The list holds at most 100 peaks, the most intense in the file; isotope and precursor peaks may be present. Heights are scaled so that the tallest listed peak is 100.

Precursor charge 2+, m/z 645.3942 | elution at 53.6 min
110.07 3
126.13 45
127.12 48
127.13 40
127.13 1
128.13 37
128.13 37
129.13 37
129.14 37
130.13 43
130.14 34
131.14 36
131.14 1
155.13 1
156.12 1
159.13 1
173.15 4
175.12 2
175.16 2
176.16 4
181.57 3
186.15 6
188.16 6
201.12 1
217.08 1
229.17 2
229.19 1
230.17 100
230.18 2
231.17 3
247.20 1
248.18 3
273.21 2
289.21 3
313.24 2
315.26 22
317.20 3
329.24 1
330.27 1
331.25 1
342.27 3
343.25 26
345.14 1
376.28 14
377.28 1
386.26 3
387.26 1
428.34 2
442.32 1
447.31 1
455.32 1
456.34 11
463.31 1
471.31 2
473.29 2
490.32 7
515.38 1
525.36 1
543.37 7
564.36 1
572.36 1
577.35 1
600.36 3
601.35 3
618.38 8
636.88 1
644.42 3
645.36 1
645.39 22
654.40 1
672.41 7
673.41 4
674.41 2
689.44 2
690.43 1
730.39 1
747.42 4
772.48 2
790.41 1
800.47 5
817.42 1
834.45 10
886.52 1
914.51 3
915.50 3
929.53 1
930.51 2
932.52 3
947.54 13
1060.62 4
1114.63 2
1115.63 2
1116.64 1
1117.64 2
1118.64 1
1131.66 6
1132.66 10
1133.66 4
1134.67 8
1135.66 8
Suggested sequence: (+229.16)-ILSEQNK(+229.16) (confidence 99%)
PTMs: a TMT 6/10/11-plex tag on the N-terminus and a TMT 6/10/11-plex tag on K7
Precursor error: -1.4 ppm
Explained intensity: 83%
Backbone bonds with an ion: 6 of 6
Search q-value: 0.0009
Protein: Kinectin (Ktn1, Q61595)
Protein positions: 705-711
Species: Mus musculus
Observed mass: 1288.774 Da
Residues whose order the peaks leave open: none
Peak labels: tag ion 230.17; reporter ion 127.12; reporter ion 126.13; reporter ion 130.13; reporter ion 127.13; reporter ion 128.13; reporter ion 129.14; reporter ion 128.13; reporter ion 129.13; reporter ion 131.14; reporter ion 130.14; b1 343.25; a1 315.26; precursor++ 645.39; y1 376.28; y6 947.54; b2 456.34; y5 834.45; y3 618.38; y2 490.32; b3 543.37; b4 672.41; b5 800.47; y4 747.42; tag ion isotope 231.17; a4 644.42; b6 914.51; y3-NH3 601.35; y2-NH3 473.29; y6-NH3 930.51; a5 772.48; a2 428.34; b3-H2O 525.36; a3 515.38; b4-H2O 654.40; reporter ion 131.14; a6 886.52; y5-NH3 817.42; y6-H2O 929.53; y4-NH3 730.39; reporter ion 127.13; int. LS 201.12; int. SE 217.08; y1 isotope 377.28; int. SEQ 345.14; precursor-NH3++ 636.88

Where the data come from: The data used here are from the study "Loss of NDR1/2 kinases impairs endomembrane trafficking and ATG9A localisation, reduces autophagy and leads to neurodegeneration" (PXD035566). Sample source (organism): Mus musculus. Sample details: strain: C57BL/6J background; material: hippocampus; time: postnatal day 20; extract: total proteome (phospho-enrichment flow-through), high-pH reversed-phase fraction; tmt mix: 5 control and 5 Ndr1/2 double knockout hippocampi; fraction: high-pH fraction 4. The digest was prepared with trypsin. The instrument in this experiment was Orbitrap Eclipse; ions were fragmented by HCD.